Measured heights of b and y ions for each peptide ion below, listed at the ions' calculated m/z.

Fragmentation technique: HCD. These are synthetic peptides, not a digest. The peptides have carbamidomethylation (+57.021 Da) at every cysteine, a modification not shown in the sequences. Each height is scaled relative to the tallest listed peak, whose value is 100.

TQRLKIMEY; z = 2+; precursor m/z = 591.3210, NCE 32
-----
182.0812 | 56 [y1]
230.1135 | 13 [b2]
311.1237 | 19 [y2]
314.2005 | 10 [b5^2+]
370.7425 | 19 [b6^2+]
386.2146 | 26 [b3]
436.2628 | 30 [b7^2+]
442.1642 | 17 [y3]
499.2987 | 21 [b4]
500.7841 | 49 [b8^2+]
540.7972 | 5 [y8^2+]
627.3937 | 100 [b5]
683.3433 | 4 [y5]
740.4777 | 85 [b6]
871.5182 | 73 [b7]
952.5284 | 11 [y7]
1000.5608 | 18 [b8]
-----

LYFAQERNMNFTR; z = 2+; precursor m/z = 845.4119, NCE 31
-----
175.1190 | 100 [y1]
277.1547 | 98 [b2]
423.2350 | 20 [y3]
424.2231 | 57 [b3]
469.7349 | 52 [y7^2+]
495.2602 | 17 [b4]
668.3185 | 22 [y5]
707.3383 | 32 [y11^2+]
782.3614 | 50 [y6]
1267.5889 | 24 [b10]
-----

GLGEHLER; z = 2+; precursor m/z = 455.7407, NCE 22
-----
171.1128 | 27 [b2]
175.1190 | 14 [y1]
228.1343 | 10 [b3]
277.6559 | 16 [y4^2+]
304.1616 | 9 [y2]
304.1635 | 9 [b6^2+]
357.1768 | 12 [b4]
370.6879 | 100 [y6^2+]
417.2456 | 11 [y3]
427.2299 | 27 [y7^2+]
494.2358 | 12 [b5]
554.3045 | 39 [y4]
736.3624 | 11 [b7]
740.3686 | 60 [y6]
-----

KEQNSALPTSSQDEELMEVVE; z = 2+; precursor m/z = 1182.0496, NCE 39
-----
148.0604 | 13 [y1]
247.1288 | 19 [y2]
258.1448 | 10 [b2]
386.2034 | 16 [b3]
500.2463 | 8 [b4]
587.2784 | 8 [b5]
658.3155 | 25 [b6]
771.3995 | 100 [b7]
969.5000 | 11 [b9]
1056.5320 | 6 [b10]
1143.5641 | 2 [b11]
-----